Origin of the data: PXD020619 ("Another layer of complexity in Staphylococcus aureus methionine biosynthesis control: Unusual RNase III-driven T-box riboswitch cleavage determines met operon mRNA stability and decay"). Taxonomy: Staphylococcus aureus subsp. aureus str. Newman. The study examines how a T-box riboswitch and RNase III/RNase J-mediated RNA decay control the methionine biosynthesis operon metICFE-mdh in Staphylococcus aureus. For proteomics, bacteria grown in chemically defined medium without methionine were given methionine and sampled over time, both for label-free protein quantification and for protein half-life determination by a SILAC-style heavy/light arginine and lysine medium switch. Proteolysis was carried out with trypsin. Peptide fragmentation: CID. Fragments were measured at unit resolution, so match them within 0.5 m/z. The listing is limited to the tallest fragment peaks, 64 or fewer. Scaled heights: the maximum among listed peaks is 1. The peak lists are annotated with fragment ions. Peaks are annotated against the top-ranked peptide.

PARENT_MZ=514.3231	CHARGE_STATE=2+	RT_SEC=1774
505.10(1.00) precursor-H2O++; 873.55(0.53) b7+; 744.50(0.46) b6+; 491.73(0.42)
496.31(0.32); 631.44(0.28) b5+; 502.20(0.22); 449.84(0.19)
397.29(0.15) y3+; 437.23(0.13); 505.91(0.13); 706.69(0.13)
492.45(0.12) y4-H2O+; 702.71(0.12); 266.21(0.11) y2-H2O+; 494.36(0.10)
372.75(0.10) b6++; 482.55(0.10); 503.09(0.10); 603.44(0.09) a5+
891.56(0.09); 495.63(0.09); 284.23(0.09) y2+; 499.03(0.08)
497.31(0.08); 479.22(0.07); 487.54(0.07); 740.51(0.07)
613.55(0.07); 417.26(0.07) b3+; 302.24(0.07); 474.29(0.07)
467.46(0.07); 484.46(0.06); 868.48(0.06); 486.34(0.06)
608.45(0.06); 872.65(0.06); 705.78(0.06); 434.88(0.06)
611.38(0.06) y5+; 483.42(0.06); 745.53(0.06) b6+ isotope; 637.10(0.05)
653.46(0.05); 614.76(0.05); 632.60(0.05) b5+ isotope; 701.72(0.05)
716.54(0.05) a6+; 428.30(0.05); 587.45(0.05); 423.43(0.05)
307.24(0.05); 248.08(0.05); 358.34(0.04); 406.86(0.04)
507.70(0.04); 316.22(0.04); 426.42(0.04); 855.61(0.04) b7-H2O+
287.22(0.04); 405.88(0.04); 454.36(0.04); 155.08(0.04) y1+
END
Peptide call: R[Label:13C(6)15N(4)]LHTILEK[Label:13C(6)15N(2)]
ID confidence: 0.95
Calculated monoisotopic mass: 1026.6305 Da | Share of listed intensity explained: 45% | Bonds covered: 4 of 7 | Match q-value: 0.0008 | Organism: Staphylococcus aureus | Residues whose order the peaks leave open: R1-H3, T4-I5